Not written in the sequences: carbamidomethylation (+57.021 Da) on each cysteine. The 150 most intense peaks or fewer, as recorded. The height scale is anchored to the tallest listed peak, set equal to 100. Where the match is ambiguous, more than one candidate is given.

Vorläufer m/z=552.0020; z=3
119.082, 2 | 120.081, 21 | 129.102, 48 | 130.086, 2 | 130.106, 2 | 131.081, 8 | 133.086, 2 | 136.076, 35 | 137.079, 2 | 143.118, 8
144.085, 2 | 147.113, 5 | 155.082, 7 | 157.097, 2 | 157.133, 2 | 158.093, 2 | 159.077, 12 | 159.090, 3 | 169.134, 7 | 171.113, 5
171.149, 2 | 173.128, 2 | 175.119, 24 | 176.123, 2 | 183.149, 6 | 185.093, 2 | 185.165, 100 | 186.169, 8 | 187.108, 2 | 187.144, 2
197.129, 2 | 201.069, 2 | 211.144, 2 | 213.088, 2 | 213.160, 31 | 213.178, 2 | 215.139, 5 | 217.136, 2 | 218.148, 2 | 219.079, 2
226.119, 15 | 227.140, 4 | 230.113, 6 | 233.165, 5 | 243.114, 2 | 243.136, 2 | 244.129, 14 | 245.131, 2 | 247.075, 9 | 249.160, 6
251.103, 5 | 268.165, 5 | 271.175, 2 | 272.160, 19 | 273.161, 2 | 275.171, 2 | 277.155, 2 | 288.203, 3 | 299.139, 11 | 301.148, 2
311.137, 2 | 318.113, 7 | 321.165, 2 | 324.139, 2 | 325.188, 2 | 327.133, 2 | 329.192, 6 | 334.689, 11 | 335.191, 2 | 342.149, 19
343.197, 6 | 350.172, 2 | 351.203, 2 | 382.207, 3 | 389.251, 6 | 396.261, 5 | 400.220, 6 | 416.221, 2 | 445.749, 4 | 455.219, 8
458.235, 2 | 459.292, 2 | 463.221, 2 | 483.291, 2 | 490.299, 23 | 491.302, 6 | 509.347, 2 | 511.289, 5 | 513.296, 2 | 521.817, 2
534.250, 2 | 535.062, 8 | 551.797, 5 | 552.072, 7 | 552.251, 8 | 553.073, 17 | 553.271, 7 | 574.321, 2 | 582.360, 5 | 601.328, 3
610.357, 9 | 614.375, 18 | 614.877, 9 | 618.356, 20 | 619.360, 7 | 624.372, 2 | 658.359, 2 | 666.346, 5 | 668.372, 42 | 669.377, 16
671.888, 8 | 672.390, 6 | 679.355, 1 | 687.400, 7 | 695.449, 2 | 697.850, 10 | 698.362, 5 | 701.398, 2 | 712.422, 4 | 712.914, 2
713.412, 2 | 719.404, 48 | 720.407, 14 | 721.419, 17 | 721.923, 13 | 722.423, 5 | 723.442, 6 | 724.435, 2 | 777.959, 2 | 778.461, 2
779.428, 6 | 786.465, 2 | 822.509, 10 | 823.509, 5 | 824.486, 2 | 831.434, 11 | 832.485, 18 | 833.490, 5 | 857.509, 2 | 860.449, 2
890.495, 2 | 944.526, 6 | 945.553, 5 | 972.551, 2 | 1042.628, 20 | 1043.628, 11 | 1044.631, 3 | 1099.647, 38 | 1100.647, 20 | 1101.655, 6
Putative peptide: VIVDKGPIITQTTLR
Match confidence: 50%
Other candidates: VIVDKGPLITQTTLR [50%]
Mass alone cannot separate the I and L versions.
Observed mass: 1652.984 Da
Annotated peaks for the leading candidate: 155.082 [internal-GP], 158.093 [y1-NH3], 175.119 [y1], 176.123 [y1 isotope], 183.149 [internal-PI-CO], 185.165 [a2], 186.169 [a2 isotope], 187.144 [internal-IT-CO], 197.129 [internal-IT-H2O], 211.144 [internal-PI], 213.160 [b2], 215.139 [internal-IT], 230.113 [internal-TQ], 244.129 [internal-DK], 245.131 [internal-DK isotope], 268.165 [internal-GPI], 271.175 [y2-NH3], 288.203 [y2], 301.148 [internal-DKG], 343.197 [internal-VDK], 351.203 [y6-H2O 2+], 389.251 [y3], 396.261 [internal-KGPI], 400.220 [internal-VDKG], 459.292 [b9-H2O 2+], 490.299 [y4], 491.302 [y4 isotope], 521.817 [y9 2+], 601.328 [y5-NH3], 614.375 [y11 2+], 614.877 [y11 2+ isotope], 618.356 [y5], 619.360 [y5 isotope], 624.372 [b12-H2O 2+], 671.888 [y12 2+], 672.390 [y12 2+ isotope], 701.398 [y6-H2O], 712.422 [y13-H2O 2+], 712.914 [y13-NH3 2+], 713.412 [y13-NH3 2+ isotope], 719.404 [y6], 720.407 [y6 isotope], 721.419 [y13 2+], 721.923 [y13 2+ isotope], 722.423 [y13 2+ 2nd isotope], 777.959 [y14 2+], 778.461 [y14 2+ isotope], 822.509 [b8], 823.509 [b8 isotope], 832.485 [y7], 833.490 [y7 isotope], 1042.628 [y9], 1043.628 [y9 isotope], 1044.631 [y9 2nd isotope], 1099.647 [y10], 1100.647 [y10 isotope], 1101.655 [y10 2nd isotope]

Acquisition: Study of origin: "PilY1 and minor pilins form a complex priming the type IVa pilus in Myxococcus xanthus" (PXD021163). Source organism: Myxococcus xanthus DK 1622. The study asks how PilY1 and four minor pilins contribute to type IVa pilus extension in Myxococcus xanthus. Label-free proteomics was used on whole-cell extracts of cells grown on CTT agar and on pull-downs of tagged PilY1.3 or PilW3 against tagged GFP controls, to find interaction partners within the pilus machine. The sample: strain: DK1622 derivative. Proteolytic enzyme: trypsin. Instrument used: Q Exactive.